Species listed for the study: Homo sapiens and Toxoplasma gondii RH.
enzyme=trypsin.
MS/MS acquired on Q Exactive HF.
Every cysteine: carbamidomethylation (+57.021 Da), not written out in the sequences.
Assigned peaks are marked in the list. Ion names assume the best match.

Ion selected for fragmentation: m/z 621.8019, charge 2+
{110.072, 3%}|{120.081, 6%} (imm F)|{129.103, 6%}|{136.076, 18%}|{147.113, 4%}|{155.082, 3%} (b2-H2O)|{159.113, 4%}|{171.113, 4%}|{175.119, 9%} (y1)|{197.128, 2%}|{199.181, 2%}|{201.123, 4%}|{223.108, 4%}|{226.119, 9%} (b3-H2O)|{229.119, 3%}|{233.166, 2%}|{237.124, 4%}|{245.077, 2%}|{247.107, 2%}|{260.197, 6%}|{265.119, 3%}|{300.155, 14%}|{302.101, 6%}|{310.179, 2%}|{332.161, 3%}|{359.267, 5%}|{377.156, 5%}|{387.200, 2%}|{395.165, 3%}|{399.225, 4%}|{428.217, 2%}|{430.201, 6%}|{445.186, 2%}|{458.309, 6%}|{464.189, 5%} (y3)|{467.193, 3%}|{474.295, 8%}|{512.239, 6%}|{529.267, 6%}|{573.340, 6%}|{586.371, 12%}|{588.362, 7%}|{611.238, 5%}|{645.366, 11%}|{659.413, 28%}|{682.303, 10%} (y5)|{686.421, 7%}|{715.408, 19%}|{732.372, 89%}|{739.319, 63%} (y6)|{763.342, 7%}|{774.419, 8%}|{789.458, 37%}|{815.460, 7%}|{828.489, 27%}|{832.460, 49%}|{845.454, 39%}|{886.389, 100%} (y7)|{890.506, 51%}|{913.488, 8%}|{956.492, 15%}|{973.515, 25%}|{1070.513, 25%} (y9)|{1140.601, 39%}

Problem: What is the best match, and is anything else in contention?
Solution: ATALFGAFCER
Estimated probability: 99%

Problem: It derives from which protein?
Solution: Palmitoyltransferase (TGRH88_059880, B9PQ66, Toxoplasma gondii), residues 371 to 381.